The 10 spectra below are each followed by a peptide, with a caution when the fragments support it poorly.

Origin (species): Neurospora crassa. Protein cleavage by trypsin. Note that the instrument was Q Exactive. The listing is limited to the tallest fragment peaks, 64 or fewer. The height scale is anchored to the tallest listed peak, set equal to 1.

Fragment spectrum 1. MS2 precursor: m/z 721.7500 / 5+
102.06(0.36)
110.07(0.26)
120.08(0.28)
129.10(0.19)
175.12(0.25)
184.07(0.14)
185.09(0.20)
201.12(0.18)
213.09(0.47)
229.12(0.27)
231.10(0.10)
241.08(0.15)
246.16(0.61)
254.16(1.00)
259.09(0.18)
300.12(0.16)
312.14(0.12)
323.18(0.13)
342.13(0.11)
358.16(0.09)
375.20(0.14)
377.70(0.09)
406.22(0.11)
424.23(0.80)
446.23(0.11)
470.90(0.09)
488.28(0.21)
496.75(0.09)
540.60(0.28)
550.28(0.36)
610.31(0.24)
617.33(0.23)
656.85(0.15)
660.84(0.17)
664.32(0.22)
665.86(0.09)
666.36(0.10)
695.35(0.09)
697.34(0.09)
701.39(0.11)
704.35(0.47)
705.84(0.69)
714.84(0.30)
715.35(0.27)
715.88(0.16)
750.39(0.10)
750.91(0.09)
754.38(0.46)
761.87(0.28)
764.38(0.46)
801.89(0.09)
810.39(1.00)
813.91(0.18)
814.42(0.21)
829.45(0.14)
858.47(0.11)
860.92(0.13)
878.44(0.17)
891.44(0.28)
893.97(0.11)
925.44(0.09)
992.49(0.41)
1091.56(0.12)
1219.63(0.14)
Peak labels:
mz,ion
175.12,y1
246.16,y2
375.20,y3
488.28,y4
617.33,y5
754.38,y6
377.70,y6++
891.44,y7
446.23,y7++
992.49,y8
496.75,y8++
1091.56,y9
1219.63,y11
610.31,y11++
660.84,y12++
704.35,y13++
761.87,y14++
810.39,y15++
540.60,y15+++
860.92,y16++
925.44,y17++
254.16,b2
550.28,b10++
664.32,b12++
714.84,b13++
764.38,b14++
813.91,b15++
878.44,b16++
695.35,y13-H2O++
323.18,b3-H3PO4
424.23,b4-H3PO4
665.86,b13-H3PO4++
705.84,b13-H2O++
829.45,b16-H3PO4++
893.97,b17-H3PO4++
185.09,int. PD-CO
201.12,int. TV
213.09,int. PD
229.12,int. VE
231.10,int. ET
241.08,int. EE-H2O
259.09,int. EE
300.12,int. PDS
358.16,int. VEE
102.06,Imm-E
110.07,Imm-H
666.36,b13-H3PO4++ M+1
814.42,b15++ M+1
Sequence: RPS(+79.97)TPGGRPIPMTVVEETPDSTGAVTHHEIEAR
Estimated confidence: uncertain, 60%
Lower-ranked matches: RPST(+79.97)PGGRPIPMTVVEETPDSTGAVTHHEIEAR - outside chance, 35%
Positional isomers that this scan does not fully resolve.

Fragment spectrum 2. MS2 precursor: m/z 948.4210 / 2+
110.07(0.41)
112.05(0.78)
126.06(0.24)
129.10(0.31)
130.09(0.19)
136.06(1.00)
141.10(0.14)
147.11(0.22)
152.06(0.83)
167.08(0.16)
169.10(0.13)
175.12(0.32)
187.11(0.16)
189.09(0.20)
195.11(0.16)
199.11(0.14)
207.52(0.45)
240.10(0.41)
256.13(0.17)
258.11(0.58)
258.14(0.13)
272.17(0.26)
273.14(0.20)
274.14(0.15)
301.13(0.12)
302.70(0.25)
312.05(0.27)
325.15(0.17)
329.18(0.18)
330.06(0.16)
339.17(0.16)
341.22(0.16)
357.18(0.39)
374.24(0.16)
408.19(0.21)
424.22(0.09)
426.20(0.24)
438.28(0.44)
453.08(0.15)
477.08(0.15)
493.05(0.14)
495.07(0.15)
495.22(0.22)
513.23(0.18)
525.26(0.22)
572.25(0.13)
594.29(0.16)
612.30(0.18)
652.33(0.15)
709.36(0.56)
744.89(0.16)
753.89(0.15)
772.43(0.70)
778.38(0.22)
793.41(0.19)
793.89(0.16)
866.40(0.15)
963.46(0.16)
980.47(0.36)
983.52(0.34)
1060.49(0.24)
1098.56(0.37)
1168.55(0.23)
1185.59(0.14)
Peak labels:
mz,ion
147.11,y1
525.26,y4
612.30,y5
709.36,y6
980.47,y9
1168.55,y11
189.09,b2
129.10,y1-H2O
130.09,y1-NH3
258.14,y2-NH3
594.29,y5-H2O
778.38,y7-H2O
866.40,y8-NH3
258.11,b3-H2O
357.18,b4-H2O
Sequence: STSVS(+79.97)SVSTPSSPSSYQK
Estimated confidence: uncertain, 40%
Lower-ranked matches: STS(+79.97)VSSVSTPSSPSSYQK - outside chance, 25%; STSVSS(+79.97)VSTPSSPSSYQK - outside chance, 20%
Positional isomers that this scan does not fully resolve.

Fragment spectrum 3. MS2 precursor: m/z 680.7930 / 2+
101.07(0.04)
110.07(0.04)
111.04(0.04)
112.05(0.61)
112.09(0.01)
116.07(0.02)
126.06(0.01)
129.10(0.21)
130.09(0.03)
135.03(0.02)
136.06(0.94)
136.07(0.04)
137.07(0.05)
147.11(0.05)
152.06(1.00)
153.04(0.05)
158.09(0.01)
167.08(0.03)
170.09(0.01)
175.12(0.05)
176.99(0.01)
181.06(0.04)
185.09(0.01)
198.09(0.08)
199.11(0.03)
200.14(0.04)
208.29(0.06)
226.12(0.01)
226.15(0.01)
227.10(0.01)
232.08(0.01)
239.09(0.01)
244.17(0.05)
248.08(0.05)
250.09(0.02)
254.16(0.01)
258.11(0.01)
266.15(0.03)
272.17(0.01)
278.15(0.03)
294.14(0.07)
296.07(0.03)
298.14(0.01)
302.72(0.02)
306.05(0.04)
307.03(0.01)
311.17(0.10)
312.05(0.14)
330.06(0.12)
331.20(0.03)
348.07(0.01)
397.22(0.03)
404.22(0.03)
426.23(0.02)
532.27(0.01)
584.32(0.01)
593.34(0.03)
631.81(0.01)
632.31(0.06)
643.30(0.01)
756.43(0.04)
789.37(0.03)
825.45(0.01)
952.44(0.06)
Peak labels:
mz,ion
147.11,y1
404.22,y4
532.27,y5
789.37,y7
952.44,y8
296.07,b2
129.10,y1-H2O
130.09,y1-NH3
200.14,y2-H2O
643.30,y6-NH3
198.09,b2-H3PO4
311.17,b3-H3PO4
631.81,precursor-H3PO4++
101.07,Imm-Q
136.07,Imm-Y
Sequence: S(+79.97)QLYEQQDAAK
Estimated confidence: probable, 90%
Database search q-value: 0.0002; Residues whose order the peaks leave open: S1-Q2, E5-Q6, D8-A10

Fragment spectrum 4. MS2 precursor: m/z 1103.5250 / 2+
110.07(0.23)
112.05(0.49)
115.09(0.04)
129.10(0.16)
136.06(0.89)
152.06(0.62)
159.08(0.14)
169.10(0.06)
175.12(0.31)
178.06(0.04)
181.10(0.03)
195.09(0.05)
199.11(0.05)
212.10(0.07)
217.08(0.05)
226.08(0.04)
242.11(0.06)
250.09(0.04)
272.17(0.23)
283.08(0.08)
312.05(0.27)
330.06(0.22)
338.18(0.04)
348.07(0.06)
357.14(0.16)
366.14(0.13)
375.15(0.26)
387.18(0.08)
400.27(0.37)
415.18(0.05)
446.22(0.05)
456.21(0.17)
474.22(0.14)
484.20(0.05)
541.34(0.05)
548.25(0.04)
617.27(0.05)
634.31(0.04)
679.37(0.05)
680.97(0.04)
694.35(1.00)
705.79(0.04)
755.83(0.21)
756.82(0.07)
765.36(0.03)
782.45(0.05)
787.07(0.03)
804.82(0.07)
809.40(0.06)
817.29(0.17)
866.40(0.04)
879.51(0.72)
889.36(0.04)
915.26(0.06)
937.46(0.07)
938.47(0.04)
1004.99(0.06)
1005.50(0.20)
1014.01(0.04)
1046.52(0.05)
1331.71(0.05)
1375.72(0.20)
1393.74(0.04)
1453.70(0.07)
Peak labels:
mz,ion
175.12,y1
272.17,y2
400.27,y3
782.45,y7
879.51,y8
1046.52,y9
159.08,b2
375.15,b4
474.22,b5
1375.72,y13-H3PO4
242.11,b3-H2O
357.14,b4-H2O
456.21,b5-H2O
446.22,a5
Sequence: SATDVSTAPTQTS(+79.97)PPGLDKPR
Estimated confidence: probable, 95%
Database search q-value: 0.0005; Residues whose order the peaks leave open: S1-A2, T3-D4, S6-T12, P15-D18

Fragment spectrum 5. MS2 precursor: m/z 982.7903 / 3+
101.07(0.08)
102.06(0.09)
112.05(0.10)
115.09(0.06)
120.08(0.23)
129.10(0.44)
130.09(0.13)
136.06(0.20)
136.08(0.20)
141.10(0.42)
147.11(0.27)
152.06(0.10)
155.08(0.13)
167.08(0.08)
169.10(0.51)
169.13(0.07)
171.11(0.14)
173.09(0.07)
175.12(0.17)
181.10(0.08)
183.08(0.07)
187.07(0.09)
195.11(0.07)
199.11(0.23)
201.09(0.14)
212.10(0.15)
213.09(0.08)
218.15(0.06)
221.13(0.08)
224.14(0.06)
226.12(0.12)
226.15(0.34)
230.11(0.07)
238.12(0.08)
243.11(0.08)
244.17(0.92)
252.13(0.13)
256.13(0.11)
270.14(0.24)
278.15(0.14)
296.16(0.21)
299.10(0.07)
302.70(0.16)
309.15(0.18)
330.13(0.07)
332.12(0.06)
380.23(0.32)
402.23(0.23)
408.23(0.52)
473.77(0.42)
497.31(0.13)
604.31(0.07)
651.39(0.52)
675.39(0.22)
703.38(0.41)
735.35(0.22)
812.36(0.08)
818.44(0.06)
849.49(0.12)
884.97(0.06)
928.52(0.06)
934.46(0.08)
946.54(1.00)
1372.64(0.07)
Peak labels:
mz,ion
147.11,y1
244.17,y2
497.31,y5
651.39,y7
946.54,y10
473.77,y10++
169.10,b2
270.14,b3
129.10,y1-H2O
130.09,y1-NH3
226.15,y2-H2O
928.52,y10-H2O
252.13,b3-H2O
141.10,a2
155.08,int. PG
171.11,int. PT-CO
181.10,int. PT-H2O
187.07,int. GE
195.11,int. PP
199.11,int. PT
212.10,int. PN
238.12,int. TPG-H2O
243.11,int. NQ
256.13,int. TPG
278.15,int. PTP-H2O
296.16,int. PTP
309.15,int. PGPG
408.23,int. PGPGV
101.07,Imm-Q
102.06,Imm-E
120.08,Imm-F
136.08,Imm-Y
Sequence: APTPNGENGKNQYT(+79.97)FDSVPPTPGPGVPK
Estimated confidence: uncertain, 45%
Lower-ranked matches: APTPNGENGKNQYTFDS(+79.97)VPPTPGPGVPK - outside chance, 30%; APTPNGENGKNQY(+79.97)TFDSVPPTPGPGVPK - outside chance, 5%
Positional isomers that this scan does not fully resolve.

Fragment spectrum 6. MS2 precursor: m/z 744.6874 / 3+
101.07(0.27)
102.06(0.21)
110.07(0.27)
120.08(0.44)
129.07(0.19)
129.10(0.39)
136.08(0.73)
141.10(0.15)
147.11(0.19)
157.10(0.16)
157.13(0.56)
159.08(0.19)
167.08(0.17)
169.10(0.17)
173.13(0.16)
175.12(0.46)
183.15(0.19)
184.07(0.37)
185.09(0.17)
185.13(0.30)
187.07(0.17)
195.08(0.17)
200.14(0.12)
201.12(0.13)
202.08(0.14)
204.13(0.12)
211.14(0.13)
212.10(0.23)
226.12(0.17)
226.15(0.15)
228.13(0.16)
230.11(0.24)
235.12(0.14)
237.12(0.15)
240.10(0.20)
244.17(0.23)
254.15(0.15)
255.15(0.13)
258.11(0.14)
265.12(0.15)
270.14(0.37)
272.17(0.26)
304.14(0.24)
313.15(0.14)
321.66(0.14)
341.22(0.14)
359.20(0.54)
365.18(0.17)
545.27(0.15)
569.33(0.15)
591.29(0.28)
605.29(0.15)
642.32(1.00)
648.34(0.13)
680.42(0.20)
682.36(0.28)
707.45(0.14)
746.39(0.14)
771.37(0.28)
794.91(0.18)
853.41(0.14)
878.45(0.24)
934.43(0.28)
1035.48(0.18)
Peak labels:
mz,ion
175.12,y1
272.17,y2
359.20,y3
545.27,y5
642.32,y6
321.66,y6++
771.37,y7
934.43,y8
1035.48,y9
255.15,y2-NH3
313.15,y6-NH3++
270.14,b3-H3PO4
569.33,b6-H3PO4
101.07,Imm-Q
102.06,Imm-E
136.08,Imm-Y
Sequence: SS(+79.97)IVSITTVTQTYEPADSPR
Estimated confidence: outside chance, 25%
Lower-ranked matches: SSIVS(+79.97)ITTVTQTYEPADSPR - outside chance, 25%; S(+79.97)SIVSITTVTQTYEPADSPR - outside chance, 20%; SSIVSITTVT(+79.97)QTYEPADSPR - outside chance, 15%
Positional isomers that this scan does not fully resolve.

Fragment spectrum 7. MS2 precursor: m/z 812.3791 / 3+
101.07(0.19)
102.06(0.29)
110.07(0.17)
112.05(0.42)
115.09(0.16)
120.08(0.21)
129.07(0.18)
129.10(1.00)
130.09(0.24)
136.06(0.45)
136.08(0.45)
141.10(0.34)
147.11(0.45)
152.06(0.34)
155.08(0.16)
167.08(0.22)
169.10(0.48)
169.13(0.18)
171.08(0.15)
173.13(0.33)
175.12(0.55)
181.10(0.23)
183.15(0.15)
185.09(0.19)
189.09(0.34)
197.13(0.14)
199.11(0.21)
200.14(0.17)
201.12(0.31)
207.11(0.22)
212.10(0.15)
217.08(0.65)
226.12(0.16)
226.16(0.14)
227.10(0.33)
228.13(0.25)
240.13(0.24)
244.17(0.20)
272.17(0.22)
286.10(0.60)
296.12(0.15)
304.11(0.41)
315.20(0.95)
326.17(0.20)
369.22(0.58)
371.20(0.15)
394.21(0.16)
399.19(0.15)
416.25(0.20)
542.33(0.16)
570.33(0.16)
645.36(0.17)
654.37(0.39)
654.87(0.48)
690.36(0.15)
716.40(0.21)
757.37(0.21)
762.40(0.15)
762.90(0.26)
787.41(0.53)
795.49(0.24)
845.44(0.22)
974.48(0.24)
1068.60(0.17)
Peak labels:
mz,ion
147.11,y1
315.20,y3
416.25,y4
645.36,y6
716.40,y7
845.44,y8
974.48,y9
217.08,b2
304.11,b3
129.10,y1-H2O
130.09,y1-NH3
200.14,y2-H2O
201.12,y2-NH3
286.10,b3-H2O
399.19,b4-H2O
189.09,a2
371.20,int. TTPA
101.07,Imm-Q
102.06,Imm-E
Sequence: TDSLPTPKDEPS(+79.97)LEEAQTTPAK
Estimated confidence: uncertain, 50%
Lower-ranked matches: TDSLPT(+79.97)PKDEPSLEEAQTTPAK - uncertain, 40%
Positional isomers that this scan does not fully resolve.

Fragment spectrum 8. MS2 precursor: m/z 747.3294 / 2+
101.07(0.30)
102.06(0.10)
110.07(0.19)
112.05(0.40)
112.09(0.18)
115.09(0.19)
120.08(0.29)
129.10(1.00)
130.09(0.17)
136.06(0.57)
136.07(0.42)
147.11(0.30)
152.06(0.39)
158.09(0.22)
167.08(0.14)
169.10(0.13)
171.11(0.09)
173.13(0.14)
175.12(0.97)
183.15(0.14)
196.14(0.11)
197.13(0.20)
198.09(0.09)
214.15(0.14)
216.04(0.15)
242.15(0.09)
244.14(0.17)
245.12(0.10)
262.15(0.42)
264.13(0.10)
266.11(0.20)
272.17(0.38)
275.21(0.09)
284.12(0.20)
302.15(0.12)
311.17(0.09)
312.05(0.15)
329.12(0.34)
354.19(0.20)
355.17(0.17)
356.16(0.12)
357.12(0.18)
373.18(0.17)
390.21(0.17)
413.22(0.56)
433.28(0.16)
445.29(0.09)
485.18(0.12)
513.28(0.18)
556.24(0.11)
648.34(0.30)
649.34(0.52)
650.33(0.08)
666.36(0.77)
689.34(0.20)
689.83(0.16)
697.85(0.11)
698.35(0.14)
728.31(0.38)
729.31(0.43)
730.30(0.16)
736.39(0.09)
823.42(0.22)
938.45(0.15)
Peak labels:
mz,ion
147.11,y1
275.21,y2
433.28,y4
736.39,y7
823.42,y8
938.45,y9
242.15,b2
129.10,y1-H2O
130.09,y1-NH3
311.17,b3-H3PO4
101.07,a1
214.15,a2
698.35,precursor-H3PO4++
120.08,Imm-F
Sequence: QLS(+79.97)FDSTSDSAKK
Estimated confidence: probable, 90%
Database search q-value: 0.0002; Residues whose order the peaks leave open: Q1-L2, S3-F4, T7-D9, S10-A11

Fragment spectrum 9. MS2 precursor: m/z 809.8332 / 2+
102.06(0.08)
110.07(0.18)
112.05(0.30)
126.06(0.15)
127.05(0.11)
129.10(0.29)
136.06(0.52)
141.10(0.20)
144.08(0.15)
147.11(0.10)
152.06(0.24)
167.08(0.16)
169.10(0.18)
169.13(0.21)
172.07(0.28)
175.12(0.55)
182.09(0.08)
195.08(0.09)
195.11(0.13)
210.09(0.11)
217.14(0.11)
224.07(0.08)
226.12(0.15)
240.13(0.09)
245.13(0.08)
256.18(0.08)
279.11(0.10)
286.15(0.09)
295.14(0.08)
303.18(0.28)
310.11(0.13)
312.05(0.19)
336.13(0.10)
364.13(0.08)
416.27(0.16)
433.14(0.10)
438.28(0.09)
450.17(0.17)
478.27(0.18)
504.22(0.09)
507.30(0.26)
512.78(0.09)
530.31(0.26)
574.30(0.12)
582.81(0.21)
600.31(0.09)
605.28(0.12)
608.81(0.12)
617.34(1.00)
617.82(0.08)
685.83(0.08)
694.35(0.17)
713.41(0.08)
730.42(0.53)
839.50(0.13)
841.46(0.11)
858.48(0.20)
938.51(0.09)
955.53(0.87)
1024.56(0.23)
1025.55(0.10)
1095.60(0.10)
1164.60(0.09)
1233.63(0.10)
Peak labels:
mz,ion
175.12,y1
303.18,y2
416.27,y3
530.31,y4
617.34,y5
730.42,y6
858.48,y7
955.53,y8
478.27,y8++
172.07,b2
286.15,y2-NH3
600.31,y5-NH3
841.46,y7-NH3
938.51,y8-NH3
1024.56,y9-H3PO4
512.78,y9-H3PO4++
1095.60,y10-H3PO4
144.08,a2
226.12,int. PQ
Sequence: NGSS(+79.97)AS(+79.97)PQLSNLQR
Estimated confidence: uncertain, 55%
Lower-ranked matches: NGS(+79.97)SAS(+79.97)PQLSNLQR - uncertain, 40%
Positional isomers that this scan does not fully resolve.

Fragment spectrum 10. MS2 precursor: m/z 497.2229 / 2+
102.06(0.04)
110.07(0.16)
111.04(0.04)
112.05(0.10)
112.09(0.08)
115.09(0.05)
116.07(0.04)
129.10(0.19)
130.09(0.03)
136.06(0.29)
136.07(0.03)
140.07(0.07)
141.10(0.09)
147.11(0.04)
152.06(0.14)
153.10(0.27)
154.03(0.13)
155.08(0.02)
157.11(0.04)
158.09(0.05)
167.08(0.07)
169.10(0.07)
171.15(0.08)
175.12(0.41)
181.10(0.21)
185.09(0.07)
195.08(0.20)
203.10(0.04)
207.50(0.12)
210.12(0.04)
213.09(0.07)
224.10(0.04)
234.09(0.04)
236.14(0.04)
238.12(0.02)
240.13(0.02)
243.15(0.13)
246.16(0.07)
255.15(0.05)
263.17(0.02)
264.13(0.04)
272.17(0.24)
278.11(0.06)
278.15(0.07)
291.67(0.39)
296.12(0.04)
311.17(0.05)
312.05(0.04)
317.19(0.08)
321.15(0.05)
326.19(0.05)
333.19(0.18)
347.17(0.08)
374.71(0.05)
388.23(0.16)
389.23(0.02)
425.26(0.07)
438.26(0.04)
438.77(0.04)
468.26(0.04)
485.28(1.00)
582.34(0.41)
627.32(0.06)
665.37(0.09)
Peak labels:
mz,ion
175.12,y1
246.16,y2
317.19,y3
388.23,y4
485.28,y5
243.15,y5++
582.34,y6
291.67,y6++
157.11,y1-H2O
158.09,y1-NH3
468.26,y5-NH3
665.37,y7-H3PO4
333.19,y7-H3PO4++
213.09,b2-H2O
102.06,a1
203.10,a2
141.10,int. PA-CO
169.10,int. PA
240.13,int. PAA
311.17,int. PAAA
112.09,Imm-R-NH3
Sequence: ETT(+79.97)PPAAAR
Estimated confidence: probable, 95%
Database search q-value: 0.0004; Residues whose order the peaks leave open: E1-T3